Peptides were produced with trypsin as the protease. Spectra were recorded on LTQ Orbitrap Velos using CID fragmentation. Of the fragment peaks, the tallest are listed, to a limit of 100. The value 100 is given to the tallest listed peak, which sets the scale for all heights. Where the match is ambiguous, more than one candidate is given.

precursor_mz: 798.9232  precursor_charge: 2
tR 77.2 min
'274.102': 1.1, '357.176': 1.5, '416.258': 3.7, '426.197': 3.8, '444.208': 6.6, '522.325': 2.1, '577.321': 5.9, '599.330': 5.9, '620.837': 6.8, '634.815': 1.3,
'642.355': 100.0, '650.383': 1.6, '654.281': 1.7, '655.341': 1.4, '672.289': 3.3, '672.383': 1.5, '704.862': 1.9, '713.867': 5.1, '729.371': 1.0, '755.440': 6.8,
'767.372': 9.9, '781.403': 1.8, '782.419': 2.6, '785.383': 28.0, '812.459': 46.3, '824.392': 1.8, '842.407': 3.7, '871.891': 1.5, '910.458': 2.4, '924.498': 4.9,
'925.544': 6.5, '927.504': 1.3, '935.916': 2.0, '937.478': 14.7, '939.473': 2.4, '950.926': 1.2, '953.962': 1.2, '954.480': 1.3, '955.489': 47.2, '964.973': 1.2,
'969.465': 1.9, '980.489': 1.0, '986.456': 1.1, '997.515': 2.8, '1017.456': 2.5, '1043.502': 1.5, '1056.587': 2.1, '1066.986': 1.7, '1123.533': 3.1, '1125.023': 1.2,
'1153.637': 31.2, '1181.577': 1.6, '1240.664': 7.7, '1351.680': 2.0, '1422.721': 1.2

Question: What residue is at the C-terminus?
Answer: Arginine (R)

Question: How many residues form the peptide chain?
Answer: Length: 16 residues.

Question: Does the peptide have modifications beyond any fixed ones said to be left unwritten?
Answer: No modifications to list.

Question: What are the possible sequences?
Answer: GLGESPMIGIPEGLAR
How sure: near certain, 99%

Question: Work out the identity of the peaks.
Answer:
642.36,y6
955.49,b10
812.46,y8
1153.64,y11
785.38,b8
937.48,b10-H2O
767.37,b8-H2O
1240.66,y12
755.44,y7
620.84,y12^2
444.21,b5
925.54,y9
577.32,y11^2
713.87,y14^2
426.20,b5-H2O
842.41,b9
416.26,y4
1056.59,y10
1351.68,b14
704.86,y14-H2O^2
824.39,b9-H2O
1181.58,b12
357.18,b4
1422.72,b15
274.10,GES internal

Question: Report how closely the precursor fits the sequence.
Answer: Error in ppm: -1.4 (calculated m/z 798.9243).

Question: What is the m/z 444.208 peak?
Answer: m/z 444.208 corresponds to b5, i.e. the first 5 residues (GLGES), charge 1+.

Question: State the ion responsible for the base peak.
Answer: m/z 642.355, ion y6, the last 6 residues (PEGLAR), charge 1+.

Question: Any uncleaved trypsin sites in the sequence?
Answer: Missed cleavages: none.